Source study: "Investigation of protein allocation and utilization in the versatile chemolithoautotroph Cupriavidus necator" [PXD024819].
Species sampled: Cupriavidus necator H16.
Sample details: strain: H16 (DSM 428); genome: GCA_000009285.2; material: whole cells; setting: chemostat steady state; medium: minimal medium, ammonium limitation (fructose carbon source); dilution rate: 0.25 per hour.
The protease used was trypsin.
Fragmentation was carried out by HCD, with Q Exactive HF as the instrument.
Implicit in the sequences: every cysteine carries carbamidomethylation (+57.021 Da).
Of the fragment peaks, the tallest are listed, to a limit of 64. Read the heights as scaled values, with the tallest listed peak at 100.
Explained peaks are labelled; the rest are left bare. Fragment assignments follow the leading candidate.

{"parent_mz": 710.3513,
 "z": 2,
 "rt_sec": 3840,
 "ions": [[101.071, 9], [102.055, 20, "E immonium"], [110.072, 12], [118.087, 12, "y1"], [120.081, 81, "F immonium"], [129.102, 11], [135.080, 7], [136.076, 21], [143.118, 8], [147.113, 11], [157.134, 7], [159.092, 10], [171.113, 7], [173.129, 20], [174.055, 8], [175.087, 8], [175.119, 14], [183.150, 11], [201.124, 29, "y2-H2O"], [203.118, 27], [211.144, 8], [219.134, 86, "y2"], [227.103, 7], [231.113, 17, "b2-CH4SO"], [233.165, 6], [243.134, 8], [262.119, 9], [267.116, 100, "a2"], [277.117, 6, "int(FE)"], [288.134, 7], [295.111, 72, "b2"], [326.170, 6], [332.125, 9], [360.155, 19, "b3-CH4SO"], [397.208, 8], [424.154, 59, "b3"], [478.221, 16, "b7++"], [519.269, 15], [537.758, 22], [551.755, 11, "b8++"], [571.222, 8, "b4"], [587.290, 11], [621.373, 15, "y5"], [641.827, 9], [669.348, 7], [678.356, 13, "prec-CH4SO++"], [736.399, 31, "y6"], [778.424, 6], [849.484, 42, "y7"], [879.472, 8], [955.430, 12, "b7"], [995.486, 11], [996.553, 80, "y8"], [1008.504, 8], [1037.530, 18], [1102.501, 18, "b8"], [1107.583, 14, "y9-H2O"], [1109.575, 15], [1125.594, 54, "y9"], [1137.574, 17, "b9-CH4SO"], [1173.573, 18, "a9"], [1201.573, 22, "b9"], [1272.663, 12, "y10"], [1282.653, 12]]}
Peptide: M[+15.9949]FEFLDRFVTV (confidence 99%)
PTMs: oxidation on M1
Formula: C67H98N14O18S
Calculated mass: 1418.6904 Da
Intensity explained: 69%
Backbone bonds with an ion: 10 of 10
Organism: Cupriavidus necator
Precursor neutral mass: 1418.688 Da